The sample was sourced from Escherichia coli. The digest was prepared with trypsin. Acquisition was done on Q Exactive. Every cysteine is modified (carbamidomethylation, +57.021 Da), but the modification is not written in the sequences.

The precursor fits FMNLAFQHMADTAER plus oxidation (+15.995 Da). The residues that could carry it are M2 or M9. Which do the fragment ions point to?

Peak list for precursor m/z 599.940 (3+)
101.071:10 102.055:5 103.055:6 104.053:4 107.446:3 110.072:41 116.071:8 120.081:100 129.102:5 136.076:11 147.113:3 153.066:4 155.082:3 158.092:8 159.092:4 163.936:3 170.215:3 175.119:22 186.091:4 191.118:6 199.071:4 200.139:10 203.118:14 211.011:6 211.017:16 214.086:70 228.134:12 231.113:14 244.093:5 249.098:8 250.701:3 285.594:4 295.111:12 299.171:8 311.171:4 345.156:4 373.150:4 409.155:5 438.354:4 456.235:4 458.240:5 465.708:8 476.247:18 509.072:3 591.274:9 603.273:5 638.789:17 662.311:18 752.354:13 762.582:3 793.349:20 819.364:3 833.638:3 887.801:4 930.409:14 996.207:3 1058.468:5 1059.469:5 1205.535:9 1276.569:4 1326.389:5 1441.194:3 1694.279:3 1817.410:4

The site of modification is M2; the peptide is FM[+15.9949]NLAFQHMADTAER. There is a fit between y11^2 at 638.789, y7 at 793.349 and y8 at 930.409 and M2, and none between y11^2 at 638.789, y7 at 793.349 and y8 at 930.409 and M9.

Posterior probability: 0.99
Peak assignments:
Q immonium	101.071
E immonium	102.055
M immonium	104.053
H immonium	110.072
F immonium	120.081
y1-17	158.092
y1	175.119
internal NL-28	200.139
internal NL	228.134
b2-64	231.113
b2	295.111
internal NLA	299.171
b3-64	345.156
b3	409.155
y4-18	458.240
y8^2	465.708
y4	476.247
y5	591.274
y10^2	603.273
y11^2	638.789
y6	662.311
y13^2	752.354
y7	793.349
y8	930.409
y9	1058.468
y9 M+1	1059.469
y10	1205.535
y11	1276.569